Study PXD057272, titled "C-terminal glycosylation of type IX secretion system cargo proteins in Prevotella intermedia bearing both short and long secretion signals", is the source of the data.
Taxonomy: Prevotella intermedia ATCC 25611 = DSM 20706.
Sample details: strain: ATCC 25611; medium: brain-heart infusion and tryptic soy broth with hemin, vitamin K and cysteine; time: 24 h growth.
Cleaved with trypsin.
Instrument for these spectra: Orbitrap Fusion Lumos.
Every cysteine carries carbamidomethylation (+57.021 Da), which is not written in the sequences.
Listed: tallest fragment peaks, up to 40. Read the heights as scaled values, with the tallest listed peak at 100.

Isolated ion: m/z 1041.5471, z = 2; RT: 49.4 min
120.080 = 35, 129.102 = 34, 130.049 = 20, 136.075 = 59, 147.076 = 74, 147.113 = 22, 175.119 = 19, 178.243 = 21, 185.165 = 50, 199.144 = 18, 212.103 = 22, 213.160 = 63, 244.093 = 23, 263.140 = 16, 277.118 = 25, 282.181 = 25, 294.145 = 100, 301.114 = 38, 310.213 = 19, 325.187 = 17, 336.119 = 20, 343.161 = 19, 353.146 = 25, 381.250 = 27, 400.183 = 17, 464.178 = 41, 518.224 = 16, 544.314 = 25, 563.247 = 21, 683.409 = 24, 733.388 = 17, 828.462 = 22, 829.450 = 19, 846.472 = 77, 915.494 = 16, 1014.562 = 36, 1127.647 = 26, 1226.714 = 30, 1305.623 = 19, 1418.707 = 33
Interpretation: VIIDNKYPALVYGDQVFQ (prob. 0.90)
PTMs: none; Chemical formula: C98H148N22O28; Explained intensity: 74%; Bond coverage: 8 of 17; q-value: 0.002; Residues the ladder does not order: V1-I2, I3-K6, P8-A9, Y12-V16
Ions assigned: 294.15 -> y2; 846.47 -> b7; 147.08 -> y1; 213.16 -> b2; 136.08 -> imm Y; 185.17 -> a2; 464.18 -> internal YGDQ; 301.11 -> internal GDQ; 1014.56 -> b9; 120.08 -> imm F; 1226.71 -> b11; 381.25 -> internal PALV; 1127.65 -> b10; 277.12 -> y2-NH3; 282.18 -> internal PAL; 544.31 -> internal PALVY; 683.41 -> b6; 244.09 -> internal DQ; 828.46 -> b7-H2O; 336.12 -> internal YGD; 130.05 -> y1-NH3; 829.45 -> b7-NH3; 343.16 -> internal IDN; 400.18 -> internal GDQV; 263.14 -> internal VY